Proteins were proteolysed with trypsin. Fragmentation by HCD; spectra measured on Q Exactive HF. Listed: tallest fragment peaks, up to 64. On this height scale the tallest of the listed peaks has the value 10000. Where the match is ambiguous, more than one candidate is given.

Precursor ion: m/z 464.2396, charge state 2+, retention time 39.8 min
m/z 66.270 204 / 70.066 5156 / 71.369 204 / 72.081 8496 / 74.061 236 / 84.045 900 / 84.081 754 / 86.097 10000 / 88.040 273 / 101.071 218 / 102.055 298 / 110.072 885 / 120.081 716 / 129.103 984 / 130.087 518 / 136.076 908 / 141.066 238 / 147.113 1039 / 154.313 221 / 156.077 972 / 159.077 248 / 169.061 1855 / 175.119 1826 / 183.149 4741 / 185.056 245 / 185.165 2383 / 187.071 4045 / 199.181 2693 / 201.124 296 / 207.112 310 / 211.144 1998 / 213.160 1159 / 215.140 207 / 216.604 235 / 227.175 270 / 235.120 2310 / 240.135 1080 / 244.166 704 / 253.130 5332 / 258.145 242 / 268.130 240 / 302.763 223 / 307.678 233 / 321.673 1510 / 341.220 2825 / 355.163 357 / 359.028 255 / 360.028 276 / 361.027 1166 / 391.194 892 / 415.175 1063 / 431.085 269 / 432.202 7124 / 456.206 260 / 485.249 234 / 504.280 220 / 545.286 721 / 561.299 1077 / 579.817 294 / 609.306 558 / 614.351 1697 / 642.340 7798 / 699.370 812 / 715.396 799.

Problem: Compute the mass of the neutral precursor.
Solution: M = (m/z − 1.00728) × 2 = 926.465 Da.

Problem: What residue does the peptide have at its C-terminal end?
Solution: Arginine (R).

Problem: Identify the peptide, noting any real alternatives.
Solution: EGVPLPC(cam)R, 98%

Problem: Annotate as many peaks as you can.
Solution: y1 +R at 175.119, y3 +PC(cam) at 432.202, y4 +L at 545.286, y5 +P at 642.340, y5++ at 321.673, b2 +EG at 187.071, y3-NH3 at 415.175, b2-H2O at 169.061, b3-H2O at 268.130, a1 at 102.055, a2 at 159.077, a3 at 258.145, int PL-CO at 183.149, int PL at 211.144, imm P at 70.066, imm V at 72.081, imm E-H2O at 84.045, imm L/I at 86.097